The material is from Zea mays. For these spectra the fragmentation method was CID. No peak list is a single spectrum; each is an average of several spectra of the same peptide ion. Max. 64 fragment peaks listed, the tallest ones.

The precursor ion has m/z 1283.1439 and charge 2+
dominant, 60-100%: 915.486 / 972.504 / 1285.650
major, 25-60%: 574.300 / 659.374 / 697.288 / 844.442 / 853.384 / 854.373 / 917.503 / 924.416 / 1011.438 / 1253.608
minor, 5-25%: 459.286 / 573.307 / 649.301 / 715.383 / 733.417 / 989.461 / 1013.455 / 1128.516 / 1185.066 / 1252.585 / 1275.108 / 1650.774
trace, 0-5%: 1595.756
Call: VVLFEAGQAGPPFLQSAGVNC(cam)EFK
Assignment confidence: probable, 90%
Monoisotopic mass: 2564.2733 Da; Order not fixed by the main ion series: V1-F4, G7-Q8, P11-F13, L14-Q15, G18-V19, N20-K24
Fragment matches: 459.29: b4; 659.37: b6; 697.29: y5; 844.44: b8; 853.38: y7; 854.37: y7 iso1; 915.49: b9; 924.42: y8; 972.50: b10; 989.46: y19 2+; 1011.44: y9; 1252.59: y11; 1650.77: y15